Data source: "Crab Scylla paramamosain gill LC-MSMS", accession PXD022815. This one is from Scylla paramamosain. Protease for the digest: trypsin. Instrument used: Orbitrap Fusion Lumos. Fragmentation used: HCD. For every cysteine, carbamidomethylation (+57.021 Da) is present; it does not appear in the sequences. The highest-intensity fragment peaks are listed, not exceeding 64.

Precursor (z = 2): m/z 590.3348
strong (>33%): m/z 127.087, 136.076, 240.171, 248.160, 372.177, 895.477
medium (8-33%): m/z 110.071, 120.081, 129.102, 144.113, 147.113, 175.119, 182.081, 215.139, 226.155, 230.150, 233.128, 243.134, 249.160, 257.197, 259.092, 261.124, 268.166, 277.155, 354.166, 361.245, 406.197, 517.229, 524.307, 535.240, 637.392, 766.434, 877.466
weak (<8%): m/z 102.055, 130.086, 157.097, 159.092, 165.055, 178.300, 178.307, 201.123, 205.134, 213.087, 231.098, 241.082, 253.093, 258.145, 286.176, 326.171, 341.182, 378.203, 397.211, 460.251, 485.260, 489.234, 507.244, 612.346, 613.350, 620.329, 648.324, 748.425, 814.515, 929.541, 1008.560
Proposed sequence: K(+43.01)LEEIYITK
Reliability: 0.90
Modifications: carbamylation on K1
Monoisotopic mass: 1178.6547 Da
Matched intensity: 46%
Interpreted peaks: {"147.113": "y1", "248.160": "y2", "361.245": "y3", "524.307": "y4", "637.392": "y5", "766.434": "y6", "895.477": "y7", "1008.560": "y8", "129.102": "y1-H2O", "130.086": "y1-NH3", "230.150": "y2-H2O", "748.425": "y6-H2O", "877.466": "y7-H2O", "268.166": "b2-NH3", "397.211": "b3-NH3", "144.113": "a1", "257.197": "a2", "354.166": "LEE-H2O internal", "372.177": "LEE internal", "378.203": "YIT internal", "406.197": "EIY internal", "485.260": "LEEI internal", "535.240": "EEIY internal", "102.055": "imm E", "136.076": "imm Y"}